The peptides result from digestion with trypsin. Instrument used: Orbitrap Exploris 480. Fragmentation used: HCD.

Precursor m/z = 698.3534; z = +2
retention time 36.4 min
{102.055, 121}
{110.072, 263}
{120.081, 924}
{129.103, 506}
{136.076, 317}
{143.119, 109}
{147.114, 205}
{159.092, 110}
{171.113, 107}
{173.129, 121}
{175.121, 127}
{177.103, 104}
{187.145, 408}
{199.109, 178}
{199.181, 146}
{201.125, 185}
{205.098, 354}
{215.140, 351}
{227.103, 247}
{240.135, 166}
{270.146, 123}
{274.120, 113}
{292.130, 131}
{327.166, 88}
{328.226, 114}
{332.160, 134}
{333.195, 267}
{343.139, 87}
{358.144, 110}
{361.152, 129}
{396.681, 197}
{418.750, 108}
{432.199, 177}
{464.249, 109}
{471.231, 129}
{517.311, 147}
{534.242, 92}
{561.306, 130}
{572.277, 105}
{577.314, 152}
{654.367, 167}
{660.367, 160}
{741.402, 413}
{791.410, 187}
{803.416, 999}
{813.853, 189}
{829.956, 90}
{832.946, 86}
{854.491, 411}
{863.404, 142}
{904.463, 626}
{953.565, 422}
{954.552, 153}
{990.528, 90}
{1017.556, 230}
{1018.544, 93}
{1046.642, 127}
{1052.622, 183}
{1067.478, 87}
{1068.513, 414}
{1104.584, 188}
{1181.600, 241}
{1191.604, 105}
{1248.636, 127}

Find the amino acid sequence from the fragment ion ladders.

The precursor has m/z 698.3534 and charge 2+, which gives a neutral mass of 1394.692 Da.

Start at 19.018 (water plus a proton) and follow the y series from the C-terminus:
y1 147.114: +128.096 = K
y2 333.195: +186.081 = W
y4 577.314: +244.119 = a gap, perhaps F + P, or L/I + M
y6 803.416: +226.102 = a gap, perhaps E + P
y7 904.463: +101.047 = T
y8 1017.556: +113.093 = L/I
y9 1104.584: +87.028 = S
y10 1191.604: +87.020 = S
y11 1248.636: +57.032 = G
MH+ - last y ion: 147.06 = F

b series, N-terminal end first, starting from the mass of a proton (1.007):
b2 205.098: +204.091 = a gap, perhaps F + G
b3 292.130: +87.032 = S

So far the sequence reads FGSSLT<226.102><244.119>WK, with masses in place of the unread parts. I and L are not distinguished.

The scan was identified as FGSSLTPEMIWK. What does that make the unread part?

The gap of 226.102 is PE, calculated 226.095.
The gap of 244.119 is MI, calculated 244.125.
The peptide's calculated mass is 1394.690 Da.

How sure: 99%
Fragment assignments: 147.114 (y1 +K), 333.195 (y2 +W), 577.314 (y4 +MI), 803.416 (y6 +PE), 904.463 (y7 +T), 1017.556 (y8 +L), 1104.584 (y9 +S), 1191.604 (y10 +S), 1248.636 (y11 +G), 205.098 (b2 +FG), 292.130 (b3 +S), 129.103 (y1-18), 274.120 (b3-18), 361.152 (b4-18), 177.103 (a2), 358.144 (int(PEM)), 471.231 (int(PEMI)), 102.055 (E immonium), 120.081 (F immonium), 159.092 (W immonium)